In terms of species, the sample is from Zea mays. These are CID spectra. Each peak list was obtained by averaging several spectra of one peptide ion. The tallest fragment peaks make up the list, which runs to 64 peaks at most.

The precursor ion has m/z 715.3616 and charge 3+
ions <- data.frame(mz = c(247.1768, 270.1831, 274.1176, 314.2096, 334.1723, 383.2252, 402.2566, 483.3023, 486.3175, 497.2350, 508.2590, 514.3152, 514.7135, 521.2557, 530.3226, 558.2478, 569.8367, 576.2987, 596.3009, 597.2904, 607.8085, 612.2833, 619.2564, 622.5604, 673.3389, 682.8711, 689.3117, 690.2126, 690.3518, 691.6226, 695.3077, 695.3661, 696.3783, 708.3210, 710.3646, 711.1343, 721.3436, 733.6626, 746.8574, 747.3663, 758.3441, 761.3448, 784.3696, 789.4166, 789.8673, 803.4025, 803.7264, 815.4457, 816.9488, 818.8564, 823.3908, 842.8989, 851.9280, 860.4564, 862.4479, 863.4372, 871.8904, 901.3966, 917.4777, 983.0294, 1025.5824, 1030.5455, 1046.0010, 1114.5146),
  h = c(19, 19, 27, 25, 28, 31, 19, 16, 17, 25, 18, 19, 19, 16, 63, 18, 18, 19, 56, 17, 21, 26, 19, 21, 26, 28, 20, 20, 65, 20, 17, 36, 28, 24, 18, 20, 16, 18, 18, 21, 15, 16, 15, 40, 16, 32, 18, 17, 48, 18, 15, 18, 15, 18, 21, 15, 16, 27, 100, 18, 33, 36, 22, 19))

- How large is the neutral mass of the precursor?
  2143.063 Da. Working: subtract the proton mass 1.00728 from the m/z, then multiply by 3.

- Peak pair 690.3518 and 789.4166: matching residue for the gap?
  The interval measures 99.0648 and matches valine (V), residue mass 99.0684.

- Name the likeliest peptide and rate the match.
  AVYYVVMQC(+57.02)LGAVC(+57.02)GAGVVK
Probability correct: 99%

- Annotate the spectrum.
  917.4777  y10
690.3518  y7
530.3226  y6
596.3009  b5
789.4166  y8
1030.5455  y11
695.3661  b6
696.3783  b6 13C
334.1723  b3
497.2350  b4
860.4564  y9

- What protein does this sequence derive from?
  Aquaporin PIP1-6 (PIP1-6, Q9ATN0), residues 140 to 159.

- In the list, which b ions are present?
  b3, b4, b5 and b6.

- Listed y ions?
  y6, y7, y8, y9, y10 and y11.